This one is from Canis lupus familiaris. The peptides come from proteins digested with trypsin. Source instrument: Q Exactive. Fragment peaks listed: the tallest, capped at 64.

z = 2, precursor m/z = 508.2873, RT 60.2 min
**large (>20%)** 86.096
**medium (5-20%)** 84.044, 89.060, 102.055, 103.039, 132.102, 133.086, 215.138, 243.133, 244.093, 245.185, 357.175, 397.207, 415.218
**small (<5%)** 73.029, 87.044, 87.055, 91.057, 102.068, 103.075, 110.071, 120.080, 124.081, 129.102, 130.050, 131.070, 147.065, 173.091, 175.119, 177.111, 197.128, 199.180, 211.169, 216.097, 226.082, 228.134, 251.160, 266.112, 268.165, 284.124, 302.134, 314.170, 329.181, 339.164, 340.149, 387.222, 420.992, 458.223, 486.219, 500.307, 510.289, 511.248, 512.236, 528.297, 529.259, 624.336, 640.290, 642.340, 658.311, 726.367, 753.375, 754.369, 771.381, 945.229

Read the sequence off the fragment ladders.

The neutral mass of the precursor (m/z 508.2873, 2+) is 1014.560 Da.

b ladder, starting at 1.007 for a proton, read from the N-terminus:
b2 243.133: +242.126 = a mass that would fit E + L/I, or K + N
b3 314.170: +71.037 = A
b4 415.218: +101.048 = T
b5 528.297: +113.079 = L/I
b6 642.340: +114.043 = N
b7 771.381: +129.041 = E
Subtract the last b ion from the whole peptide (MH+, less water): 226.18 = a mass that would fit L/I + L/I

Result: <gap 242.126>ATLNE<gap 226.18>, incomplete where a mass is shown. I and L are not distinguished.

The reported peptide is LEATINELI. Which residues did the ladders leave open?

The gap of 242.126 is LE, calculated 242.127.
The gap of 226.18 is LI, calculated 226.168.
The peptide's calculated mass is 1014.560 Da.

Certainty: 0.99
Ion assignments:
m/z 84.044: E-H2O immonium
m/z 86.096: L/I immonium
m/z 87.055: N immonium
m/z 102.055: E immonium
m/z 132.102: y1
m/z 173.091: internal AT
m/z 215.138: a2
m/z 216.097: internal NE-CO
m/z 226.082: internal NE-H2O
m/z 228.134: internal IN
m/z 243.133: b2
m/z 244.093: internal NE
m/z 245.185: y2
m/z 284.124: internal EAT-H2O
m/z 302.134: internal EAT
m/z 314.170: b3
m/z 329.181: internal TIN
m/z 339.164: internal INE-H2O
m/z 357.175: internal INE
m/z 387.222: a4
m/z 397.207: b4-H2O
m/z 415.218: b4
m/z 458.223: internal TINE
m/z 500.307: a5
m/z 510.289: b5-H2O
m/z 528.297: b5
m/z 624.336: b6-H2O
m/z 642.340: b6
m/z 753.375: b7-H2O
m/z 771.381: b7